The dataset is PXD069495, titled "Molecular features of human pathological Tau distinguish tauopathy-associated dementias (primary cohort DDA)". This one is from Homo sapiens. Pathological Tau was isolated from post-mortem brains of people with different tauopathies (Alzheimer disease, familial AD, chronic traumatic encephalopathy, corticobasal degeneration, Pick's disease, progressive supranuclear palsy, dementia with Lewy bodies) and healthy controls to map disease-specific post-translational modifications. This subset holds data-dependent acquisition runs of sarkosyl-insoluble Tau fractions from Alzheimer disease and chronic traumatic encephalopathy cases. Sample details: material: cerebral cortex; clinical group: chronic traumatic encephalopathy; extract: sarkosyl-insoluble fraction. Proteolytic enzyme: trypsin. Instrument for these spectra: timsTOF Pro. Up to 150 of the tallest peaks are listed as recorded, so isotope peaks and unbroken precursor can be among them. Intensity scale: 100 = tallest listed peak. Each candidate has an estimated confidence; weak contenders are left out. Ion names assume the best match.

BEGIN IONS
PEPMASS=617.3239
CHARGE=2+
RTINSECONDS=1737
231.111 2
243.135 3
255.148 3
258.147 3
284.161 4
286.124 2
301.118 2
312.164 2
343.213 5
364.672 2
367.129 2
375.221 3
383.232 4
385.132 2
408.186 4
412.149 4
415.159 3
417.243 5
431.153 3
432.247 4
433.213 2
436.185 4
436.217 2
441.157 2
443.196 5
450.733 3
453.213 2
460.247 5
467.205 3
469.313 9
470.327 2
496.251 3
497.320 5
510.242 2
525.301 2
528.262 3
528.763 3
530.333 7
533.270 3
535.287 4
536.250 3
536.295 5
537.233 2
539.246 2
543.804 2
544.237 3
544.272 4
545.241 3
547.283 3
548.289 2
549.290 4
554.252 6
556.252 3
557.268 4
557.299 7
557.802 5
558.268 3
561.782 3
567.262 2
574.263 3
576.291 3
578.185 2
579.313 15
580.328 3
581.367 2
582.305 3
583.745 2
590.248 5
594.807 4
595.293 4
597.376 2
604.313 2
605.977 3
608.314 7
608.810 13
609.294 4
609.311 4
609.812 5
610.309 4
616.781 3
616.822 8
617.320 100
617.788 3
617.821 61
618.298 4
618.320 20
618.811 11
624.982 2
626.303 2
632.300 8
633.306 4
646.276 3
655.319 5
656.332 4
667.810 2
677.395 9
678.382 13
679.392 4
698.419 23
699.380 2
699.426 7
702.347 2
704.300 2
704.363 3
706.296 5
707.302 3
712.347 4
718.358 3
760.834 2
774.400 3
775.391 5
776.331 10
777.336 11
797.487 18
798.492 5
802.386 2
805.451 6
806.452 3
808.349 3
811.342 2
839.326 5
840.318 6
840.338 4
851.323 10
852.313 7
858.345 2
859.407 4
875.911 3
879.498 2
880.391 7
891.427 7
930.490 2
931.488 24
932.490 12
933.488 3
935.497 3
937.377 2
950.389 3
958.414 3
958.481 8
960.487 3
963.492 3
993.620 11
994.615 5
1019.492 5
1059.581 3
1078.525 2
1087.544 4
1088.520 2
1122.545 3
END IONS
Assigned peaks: 258.15 = y2-H2O, 286.12 = b2-NH3, 375.22 = y3, 432.25 = y4, 528.26 = a5, 544.27 = b10++, 556.25 = b5, 579.31 = y5, 608.31 = prec-H2O++, 608.81 = prec-NH3++, 609.31 = prec-NH3++ isotope, 609.81 = prec-NH3++ 2nd isotope, 610.31 = prec-NH3++ 3rd isotope, 617.32 = prec++, 617.82 = prec++ isotope, 618.32 = prec++ 2nd isotope, 655.32 = b6, 678.38 = y6, 679.39 = y6 isotope, 774.40 = a7, 802.39 = b7, 859.41 = b8, 930.49 = a9, 931.49 = y9, 932.49 = y9 isotope, 933.49 = y9 2nd isotope, 958.48 = b9, 1059.58 = y10, 1087.54 = b10
Sequence: C[+71.0371]KD[-18.0106]GVVFGVEK
Probability correct: 0.85
Alternatives: n/a
Mods: propionamide on C1 and dehydration on D3
Formula: C55H88N14O16S
Monoisotopic mass: 1232.6223 Da
Explained intensity: 40%
Species: Homo sapiens
Measured neutral mass: 1232.633 Da